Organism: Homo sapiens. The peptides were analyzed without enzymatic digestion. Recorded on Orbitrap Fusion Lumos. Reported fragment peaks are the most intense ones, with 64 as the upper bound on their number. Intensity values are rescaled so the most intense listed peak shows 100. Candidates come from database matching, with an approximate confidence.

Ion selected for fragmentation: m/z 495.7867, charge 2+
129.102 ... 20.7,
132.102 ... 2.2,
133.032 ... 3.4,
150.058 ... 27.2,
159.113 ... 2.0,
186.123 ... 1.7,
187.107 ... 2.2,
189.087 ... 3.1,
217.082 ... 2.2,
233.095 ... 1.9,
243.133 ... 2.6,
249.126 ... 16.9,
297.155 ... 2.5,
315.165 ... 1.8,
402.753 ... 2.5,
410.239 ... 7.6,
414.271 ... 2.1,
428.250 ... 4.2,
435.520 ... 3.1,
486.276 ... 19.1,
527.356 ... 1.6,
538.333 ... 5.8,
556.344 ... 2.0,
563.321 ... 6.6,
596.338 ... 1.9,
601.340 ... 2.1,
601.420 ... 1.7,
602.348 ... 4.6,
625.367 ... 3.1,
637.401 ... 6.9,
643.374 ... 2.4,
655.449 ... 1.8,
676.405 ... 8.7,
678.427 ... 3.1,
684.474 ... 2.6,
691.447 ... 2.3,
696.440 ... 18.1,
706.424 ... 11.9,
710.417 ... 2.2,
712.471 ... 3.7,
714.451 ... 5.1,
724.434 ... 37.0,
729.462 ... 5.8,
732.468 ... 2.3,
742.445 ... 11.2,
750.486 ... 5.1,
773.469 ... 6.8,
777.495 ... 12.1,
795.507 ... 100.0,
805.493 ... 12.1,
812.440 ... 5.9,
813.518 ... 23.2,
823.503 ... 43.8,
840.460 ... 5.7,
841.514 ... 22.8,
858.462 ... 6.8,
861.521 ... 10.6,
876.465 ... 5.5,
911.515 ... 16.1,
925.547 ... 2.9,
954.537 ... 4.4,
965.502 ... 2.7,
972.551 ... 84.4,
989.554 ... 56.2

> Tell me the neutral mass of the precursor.
That works out to 989.559 Da: (m/z − 1.00728) × 2.

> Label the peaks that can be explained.
y1 +M = 150.058, y2 +V = 249.126, y5 +KSV = 563.321, y6 +I = 676.405, y7^2 +K = 402.753, y8 +G = 861.521, b3 +EGK = 315.165, b4 +I = 428.250, b5 +K = 556.344, b6 +S = 643.374, b7 +V = 742.445, b8 +V = 841.514, b3-18 = 297.155, b4-18 = 410.239, b5-18 = 538.333, b6-18 = 625.367, b7-18 = 724.434, b8-18 = 823.503, a7 = 714.451, a8 = 813.518, KSVV internal = 414.271

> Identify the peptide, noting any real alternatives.
EGKIKSVVM (confidence 0.99)

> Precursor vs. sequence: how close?
Theory gives m/z 495.7863; the error is then +0.9 ppm.

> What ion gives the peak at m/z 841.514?
m/z 841.514 is labelled b8, which refers to the first 8 residues (EGKIKSVV), charge 1+.